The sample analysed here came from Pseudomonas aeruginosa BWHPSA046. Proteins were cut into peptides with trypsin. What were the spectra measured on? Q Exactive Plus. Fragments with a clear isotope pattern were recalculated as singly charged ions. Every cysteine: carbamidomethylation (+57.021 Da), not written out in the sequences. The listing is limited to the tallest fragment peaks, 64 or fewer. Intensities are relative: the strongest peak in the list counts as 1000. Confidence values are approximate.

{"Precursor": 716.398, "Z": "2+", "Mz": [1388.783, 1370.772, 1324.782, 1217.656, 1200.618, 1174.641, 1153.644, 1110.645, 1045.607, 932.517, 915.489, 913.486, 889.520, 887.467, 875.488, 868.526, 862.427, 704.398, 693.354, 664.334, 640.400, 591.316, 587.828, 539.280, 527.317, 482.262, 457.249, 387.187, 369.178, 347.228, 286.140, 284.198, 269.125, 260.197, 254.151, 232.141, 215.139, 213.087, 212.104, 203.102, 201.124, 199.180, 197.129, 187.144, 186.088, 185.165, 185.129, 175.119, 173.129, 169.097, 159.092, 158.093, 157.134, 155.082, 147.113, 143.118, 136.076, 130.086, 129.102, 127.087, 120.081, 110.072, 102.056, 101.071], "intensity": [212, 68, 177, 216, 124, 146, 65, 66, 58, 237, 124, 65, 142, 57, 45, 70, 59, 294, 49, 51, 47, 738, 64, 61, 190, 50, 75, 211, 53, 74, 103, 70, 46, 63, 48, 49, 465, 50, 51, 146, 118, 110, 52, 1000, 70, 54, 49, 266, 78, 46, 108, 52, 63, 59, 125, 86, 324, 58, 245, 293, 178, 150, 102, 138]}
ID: TLGDLGK[Carbamyl]LPM[Oxidation]SLK
ID confidence: highly likely
Modified residues: carbamylation on K7 and oxidation on M10 | Share of listed intensity explained: 56% | Bond coverage: 8 of 12 | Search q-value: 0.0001 | Protein match: Aconitate hydratase A (acnA, Q9I3F5) | Taxon: Pseudomonas aeruginosa | Precursor neutral mass: 1430.781 Da | Order not fixed by the main ion series: T1-L2, G3-D4, G6-K7, P9-M10
Identified fragments:
y(1) 147.113
y(2) 260.197
y(3) 347.228
y(5) 591.316
y(6) 704.398
y(8) 932.517
y(9) 1045.607
y(11) 1217.656
b(2) 215.139
b(4) 387.187
y(1)-H2O 129.102
y(1)-NH3 130.086
y(5)-CH4SO 527.317
y(6)-CH4SO 640.400
y(8)-CH4SO 868.526
y(8)-NH3 915.489
y(11)-NH3 1200.618
b(2)-H2O 197.129
b(3)-H2O 254.151
b(4)-H2O 369.178
b(5)-H2O 482.262
b(6)-H2O 539.280
a(2) 187.144
internal SL-CO 173.129
internal SL 201.124
internal LGD 286.140